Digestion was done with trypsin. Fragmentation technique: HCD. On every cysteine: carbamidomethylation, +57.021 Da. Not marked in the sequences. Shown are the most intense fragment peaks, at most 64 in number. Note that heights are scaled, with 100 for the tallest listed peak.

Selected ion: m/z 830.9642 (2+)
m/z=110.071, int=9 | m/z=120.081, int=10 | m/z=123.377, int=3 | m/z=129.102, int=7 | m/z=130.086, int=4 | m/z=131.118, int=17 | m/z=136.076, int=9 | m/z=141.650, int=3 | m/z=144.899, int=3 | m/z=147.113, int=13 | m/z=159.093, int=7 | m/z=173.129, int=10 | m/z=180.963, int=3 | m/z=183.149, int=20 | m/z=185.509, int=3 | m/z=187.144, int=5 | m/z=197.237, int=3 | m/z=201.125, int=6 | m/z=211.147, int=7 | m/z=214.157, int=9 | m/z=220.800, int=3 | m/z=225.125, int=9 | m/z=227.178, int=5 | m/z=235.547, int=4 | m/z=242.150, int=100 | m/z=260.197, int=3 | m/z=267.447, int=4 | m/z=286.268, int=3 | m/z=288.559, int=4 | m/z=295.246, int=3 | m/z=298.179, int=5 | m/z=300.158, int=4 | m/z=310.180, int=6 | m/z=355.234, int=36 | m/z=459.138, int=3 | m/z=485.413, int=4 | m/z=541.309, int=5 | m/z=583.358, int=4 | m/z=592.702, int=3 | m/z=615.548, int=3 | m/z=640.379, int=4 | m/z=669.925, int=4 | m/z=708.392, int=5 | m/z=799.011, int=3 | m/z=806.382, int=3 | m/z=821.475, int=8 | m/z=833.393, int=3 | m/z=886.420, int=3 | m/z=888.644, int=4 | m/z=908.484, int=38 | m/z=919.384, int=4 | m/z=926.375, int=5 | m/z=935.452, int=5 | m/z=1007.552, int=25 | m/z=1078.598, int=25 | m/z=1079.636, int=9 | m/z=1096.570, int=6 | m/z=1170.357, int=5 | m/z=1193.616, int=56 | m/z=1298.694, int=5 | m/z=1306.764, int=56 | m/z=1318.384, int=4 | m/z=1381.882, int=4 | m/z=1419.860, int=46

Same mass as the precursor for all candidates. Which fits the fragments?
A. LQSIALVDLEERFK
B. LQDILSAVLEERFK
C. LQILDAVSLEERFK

Answer: C

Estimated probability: 99%
Fragment annotation:
120.081: immonium F
129.102: y1-H2O
130.086: y1-NH3
147.113: y1
173.129: SL-CO internal
201.125: SL internal
214.157: a2
225.125: b2-NH3
227.178: IL internal
242.150: b2
300.158: LDA internal
355.234: b3
908.484: y7
1007.552: y8
1078.598: y9
1193.616: y10